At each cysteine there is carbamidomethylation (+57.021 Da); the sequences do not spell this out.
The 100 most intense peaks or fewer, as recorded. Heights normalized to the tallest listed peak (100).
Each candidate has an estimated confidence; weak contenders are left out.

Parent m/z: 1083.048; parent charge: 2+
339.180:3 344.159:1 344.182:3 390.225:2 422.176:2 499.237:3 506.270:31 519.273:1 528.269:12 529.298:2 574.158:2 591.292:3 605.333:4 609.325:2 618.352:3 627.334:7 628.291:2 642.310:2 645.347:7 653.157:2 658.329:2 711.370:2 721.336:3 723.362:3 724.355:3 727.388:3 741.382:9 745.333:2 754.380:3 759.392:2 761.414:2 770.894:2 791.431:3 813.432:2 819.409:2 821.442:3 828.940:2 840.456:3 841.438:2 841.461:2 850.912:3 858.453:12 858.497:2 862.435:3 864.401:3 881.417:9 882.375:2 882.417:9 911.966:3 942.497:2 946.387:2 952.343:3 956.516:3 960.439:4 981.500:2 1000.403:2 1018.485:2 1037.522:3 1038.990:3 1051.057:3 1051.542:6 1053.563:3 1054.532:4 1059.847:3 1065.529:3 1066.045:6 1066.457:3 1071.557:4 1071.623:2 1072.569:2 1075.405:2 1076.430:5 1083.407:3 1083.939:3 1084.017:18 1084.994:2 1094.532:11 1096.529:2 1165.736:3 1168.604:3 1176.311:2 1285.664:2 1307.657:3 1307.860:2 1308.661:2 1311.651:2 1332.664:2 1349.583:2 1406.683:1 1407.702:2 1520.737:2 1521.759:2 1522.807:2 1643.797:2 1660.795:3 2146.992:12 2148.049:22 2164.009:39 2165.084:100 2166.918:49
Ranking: {"TEITTVNVNVNVEM(ox)VPSFR": "probable, 90%"}
Modifications: oxidation on M14
Theoretical neutral mass: 2164.0834 Da
Share of listed intensity explained: 44%
Assigned peaks: 344.182 b(3), 506.270 y(4), 528.269 b(5)-18, 605.333 y(5), 627.334 b(6)-18, 645.347 b(6), 741.382 b(7)-18, 759.392 b(7), 840.456 b(8)-18, 841.438 b(8)-17, 841.461 b(8)-18 iso1, 858.453 b(8), 864.401 y(7)-17, 881.417 y(7), 882.417 y(7) iso1, 1053.563 b(10)-18, 1054.532 b(10)-17, 1071.557 b(10), 1072.569 b(10) iso1, 1094.532 y(9), 1168.604 b(11)-17, 1307.657 y(11), 1308.661 y(11) iso1, 1406.683 y(12), 1520.737 y(13), 2165.084 p

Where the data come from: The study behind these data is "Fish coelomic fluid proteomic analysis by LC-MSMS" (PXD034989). Proteolytic enzyme: trypsin. The peptides were measured on timsTOF Pro.